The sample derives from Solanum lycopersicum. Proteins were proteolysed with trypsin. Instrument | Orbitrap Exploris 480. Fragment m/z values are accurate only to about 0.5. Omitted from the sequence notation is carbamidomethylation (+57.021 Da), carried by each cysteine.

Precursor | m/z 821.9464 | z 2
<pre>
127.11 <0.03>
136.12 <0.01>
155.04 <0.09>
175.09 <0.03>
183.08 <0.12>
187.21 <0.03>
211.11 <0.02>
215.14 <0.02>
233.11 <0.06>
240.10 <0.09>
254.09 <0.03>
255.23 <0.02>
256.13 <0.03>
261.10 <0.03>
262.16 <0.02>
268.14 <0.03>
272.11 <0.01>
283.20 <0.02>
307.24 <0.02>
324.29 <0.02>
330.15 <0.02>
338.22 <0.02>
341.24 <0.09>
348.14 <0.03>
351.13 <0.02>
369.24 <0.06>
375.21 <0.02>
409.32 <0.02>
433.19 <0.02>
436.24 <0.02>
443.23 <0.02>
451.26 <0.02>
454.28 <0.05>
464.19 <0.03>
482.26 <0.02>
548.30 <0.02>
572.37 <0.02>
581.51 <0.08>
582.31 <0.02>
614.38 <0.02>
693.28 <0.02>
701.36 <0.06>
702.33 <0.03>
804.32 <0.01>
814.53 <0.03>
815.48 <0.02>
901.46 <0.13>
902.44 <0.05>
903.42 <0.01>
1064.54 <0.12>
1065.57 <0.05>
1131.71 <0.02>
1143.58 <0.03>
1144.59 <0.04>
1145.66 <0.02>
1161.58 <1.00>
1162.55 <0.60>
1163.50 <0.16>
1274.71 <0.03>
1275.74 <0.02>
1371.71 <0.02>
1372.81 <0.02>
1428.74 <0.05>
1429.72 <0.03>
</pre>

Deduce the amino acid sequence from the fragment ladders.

For the precursor at m/z 821.9464 in charge state 2+, the neutral mass is 1641.878 Da.

y ions read from the C-terminal end; the starting point is water plus a proton (19.018):
y1 175.09: +156.07 = R
y2 338.22: +163.13 = Y
y3 451.26: +113.04 = L/I
y5 701.36: +250.10 = possibly H + L/I, or S + Y
y6 814.53: +113.17 = L/I
y7 901.46: +86.93 = S
y8 1064.54: +163.08 = Y
y9 1161.58: +97.04 = P
y10 1274.71: +113.13 = L/I
y11 1371.71: +97.00 = P
y12 1428.74: +57.03 = G
The last y ion falls 214.15 short of MH+, which corresponds to possibly D + V, or L/I + T

b series (read from the N-terminus; start 1.007, a proton):
b2 215.14: +214.13 = possibly D + V, or L/I + T
b3 272.11: +56.97 = G
b4 369.24: +97.13 = P
b5 482.26: +113.02 = L/I

These steps get as far as [gap 214.13]GPLPYSL[gap 250.10]LYR, leaving the gaps open. Each L may be isoleucine.

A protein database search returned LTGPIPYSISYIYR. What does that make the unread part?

Gap 214.13 -> LT (214.132)
Gap 250.10 -> SY (250.095)
Whole peptide: calculated 1641.877 Da, measured 1641.878.

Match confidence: 0.99
What each peak is: 1161.58 [y9], 1162.55 [y9 M+1], 901.46 [y7], 1064.54 [y8], 341.24 [a4], 581.51 [y9 2+], 701.36 [y5], 369.24 [b4], 454.28 [a5], 902.44 [y7 M+1], 1065.57 [y8 M+1], 1428.74 [y12], 1144.59 [y9-NH3], 1143.58 [y9-H2O], 702.33 [y5 M+1], 1429.72 [y12 M+1], 814.53 [y6], 1274.71 [y10], 464.19 [b5-H2O], 254.09 [b3-H2O], 175.09 [y1], 187.21 [a2], 338.22 [y2], 351.13 [b4-H2O], 1371.71 [y11], 433.19 [y3-H2O], 815.48 [y6 M+1], 451.26 [y3], 482.26 [b5], 1145.66 [y9-NH3 M+1], 1275.74 [y10 M+1], 215.14 [b2], 1372.81 [y11 M+1], 272.11 [b3]